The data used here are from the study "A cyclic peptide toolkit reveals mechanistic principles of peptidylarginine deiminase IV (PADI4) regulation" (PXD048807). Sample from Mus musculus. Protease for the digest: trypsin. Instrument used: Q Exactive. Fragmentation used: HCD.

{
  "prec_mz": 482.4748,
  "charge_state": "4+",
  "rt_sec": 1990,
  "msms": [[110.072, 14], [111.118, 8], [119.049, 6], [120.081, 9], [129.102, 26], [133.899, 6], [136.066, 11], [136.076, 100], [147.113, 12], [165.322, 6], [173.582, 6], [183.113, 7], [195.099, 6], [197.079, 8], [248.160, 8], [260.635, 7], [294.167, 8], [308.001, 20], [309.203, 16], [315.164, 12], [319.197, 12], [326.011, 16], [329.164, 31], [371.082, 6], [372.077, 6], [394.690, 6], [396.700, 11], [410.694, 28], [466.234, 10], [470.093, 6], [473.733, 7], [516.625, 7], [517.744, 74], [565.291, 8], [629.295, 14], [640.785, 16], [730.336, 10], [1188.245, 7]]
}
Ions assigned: 110.072 H immonium, 129.102 y1-H2O, 136.076 Y immonium, 147.113 y1, 248.160 y2, 260.635 b4++, 294.167 b2, 319.197 y3, 329.164 b5++, 410.694 b6++, 466.234 y4, 517.744 b8++, 629.295 y5, 730.336 y6
Sequence: RHPEHYVDYTYM(ox)ATK
Posterior probability: 99%
Elemental formula: C86H123N23O26S; Intensity explained: 62%; Cleavages seen: 11 of 14; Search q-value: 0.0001; Neutral mass: 1925.870 Da; Order not shown by the fragments: R1-H2, P3-E4, V7-D8